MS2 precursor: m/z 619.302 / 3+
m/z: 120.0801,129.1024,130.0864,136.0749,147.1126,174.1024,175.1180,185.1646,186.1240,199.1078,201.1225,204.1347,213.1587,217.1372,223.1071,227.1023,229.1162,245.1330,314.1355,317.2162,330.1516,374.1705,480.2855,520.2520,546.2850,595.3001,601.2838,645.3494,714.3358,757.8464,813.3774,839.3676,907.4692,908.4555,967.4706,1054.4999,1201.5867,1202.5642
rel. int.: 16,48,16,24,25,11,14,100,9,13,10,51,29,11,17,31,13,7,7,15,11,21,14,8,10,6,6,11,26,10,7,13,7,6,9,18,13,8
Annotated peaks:
m/z 120.0801: F immonium
m/z 129.1024: y1-H2O+
m/z 130.0864: y1-NH3+
m/z 136.0749: Y immonium
m/z 147.1126: y1+
m/z 185.1646: a2+
m/z 186.1240: y2-H2O+
m/z 199.1078: internal-PE-CO
m/z 201.1225: internal-VE-CO
m/z 204.1347: y2+
m/z 213.1587: b2+
m/z 227.1023: internal-PE
m/z 229.1162: internal-VE
m/z 314.1355: internal-ESP
m/z 317.2162: y3+
m/z 374.1705: internal-PEF
m/z 480.2855: y4+
m/z 595.3001: y5+
m/z 601.2838: y10++
m/z 714.3358: y12++
m/z 757.8464: y13++
m/z 813.3774: y14-H2O++
m/z 839.3676: y7+
m/z 967.4706: y8+
m/z 1054.4999: y9+
m/z 1201.5867: y10+
Match: IVESPEFSKDEDYLGK
How sure: secure, 99%
Calculated monoisotopic mass: 1854.8887 Da
Intensity explained: 82%
Cleavages seen: 12 of 15
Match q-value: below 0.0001
Protein's organism: Rattus norvegicus
Order not fixed by the main ion series: I1-V2, P5-E6, D10-E11

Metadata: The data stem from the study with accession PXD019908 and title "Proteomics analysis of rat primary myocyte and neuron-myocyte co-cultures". The analysed material came from Rattus norvegicus. The proteins underwent trypsin digestion. These spectra were measured on Q Exactive.